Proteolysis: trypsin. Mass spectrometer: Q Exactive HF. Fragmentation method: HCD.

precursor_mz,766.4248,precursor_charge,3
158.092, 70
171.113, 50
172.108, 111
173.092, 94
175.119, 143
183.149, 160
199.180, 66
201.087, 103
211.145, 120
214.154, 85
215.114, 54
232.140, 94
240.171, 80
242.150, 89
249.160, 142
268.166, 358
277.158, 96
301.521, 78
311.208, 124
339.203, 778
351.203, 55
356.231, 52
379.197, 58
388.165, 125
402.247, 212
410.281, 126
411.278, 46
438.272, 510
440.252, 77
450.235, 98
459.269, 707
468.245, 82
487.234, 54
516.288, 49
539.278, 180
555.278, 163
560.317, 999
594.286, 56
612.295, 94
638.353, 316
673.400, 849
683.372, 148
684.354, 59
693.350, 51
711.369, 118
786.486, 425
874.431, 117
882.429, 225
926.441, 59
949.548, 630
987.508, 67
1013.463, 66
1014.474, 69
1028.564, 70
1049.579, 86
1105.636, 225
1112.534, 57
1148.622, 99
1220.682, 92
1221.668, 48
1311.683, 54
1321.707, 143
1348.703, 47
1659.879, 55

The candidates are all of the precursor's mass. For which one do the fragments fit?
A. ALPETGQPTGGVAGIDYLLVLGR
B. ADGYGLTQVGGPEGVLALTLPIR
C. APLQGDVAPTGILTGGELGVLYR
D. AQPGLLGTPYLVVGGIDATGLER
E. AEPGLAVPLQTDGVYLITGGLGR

It's E: AEPGLAVPLQTDGVYLITGGLGR.

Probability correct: 0.99
Peak identities: 560.317 = y6, 673.400 = y7, 339.203 = int PLQ, 459.269 = y5, 949.548 = y9, 438.272 = int VPLQ, 786.486 = y8, 268.166 = int PGL, 638.353 = b7, 1105.636 = y11, 402.247 = y4, 539.278 = b6, 555.278 = int PLQTD, 183.149 = int PL-CO, 1321.707 = y13, 175.119 = y1, 211.145 = int PL, 201.087 = b2, 450.235 = b5-H2O, 612.295 = int PLQTDG, 173.092 = a2, 232.140 = y2, 1220.682 = y12, 242.150 = int LQ, 214.154 = int LQ-CO, 468.245 = b5, 440.252 = a5, 158.092 = y1-NH3, 215.114 = y2-NH3, 171.113 = int GL, 1348.703 = b14